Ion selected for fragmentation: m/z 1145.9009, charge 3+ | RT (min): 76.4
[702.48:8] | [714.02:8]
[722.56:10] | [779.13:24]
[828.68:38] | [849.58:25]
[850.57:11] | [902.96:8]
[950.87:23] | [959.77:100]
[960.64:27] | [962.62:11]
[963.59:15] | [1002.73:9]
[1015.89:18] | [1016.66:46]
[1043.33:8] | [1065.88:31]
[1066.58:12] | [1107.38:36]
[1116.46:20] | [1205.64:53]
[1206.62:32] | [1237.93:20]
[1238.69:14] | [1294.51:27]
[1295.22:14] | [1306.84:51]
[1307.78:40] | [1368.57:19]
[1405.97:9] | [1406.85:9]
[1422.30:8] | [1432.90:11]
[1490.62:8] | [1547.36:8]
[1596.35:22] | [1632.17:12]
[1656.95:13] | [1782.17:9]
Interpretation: LHDS[Formyl]ISEEGFHYLVFDLVTGGELFEDIVAR
Assignment confidence: very low
Also possible: LHDSIS[Formyl]EEGFHYLVFDLVTGGELFEDIVAR, very low; [Formyl]-LHDSISEEGFHYLVFDLVTGGELFEDIVAR, very low
Observed mass: 3434.681 Da
Identified fragments for the leading candidate:
| m/z | ion |
|---|---|
| 702.48 | y6+ |
| 722.56 | b12++ |
| 779.13 | b13++ |
| 828.68 | b14++ |
| 849.58 | y7+ |
| 850.57 | y7+ isotope |
| 959.77 | b16++ |
| 962.62 | y8+ |
| 1015.89 | b17++ |
| 1065.88 | b18++ |
| 1107.38 | b19-H2O++ |
| 1116.46 | b19++ |
| 1205.64 | y11+ |
| 1206.62 | y11+ isotope |
| 1237.93 | b22++ |
| 1294.51 | b23++ |
| 1306.84 | y12+ |
| 1307.78 | y12+ isotope |
| 1405.97 | y13+ |
| 1406.85 | y13+ isotope |

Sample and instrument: Species listed for the study: Mus musculus and Rattus norvegicus. Protein digestion was performed with trypsin. The peptide ions were fragmented by CID. Fragments were measured at unit resolution, so match them within 0.5 m/z.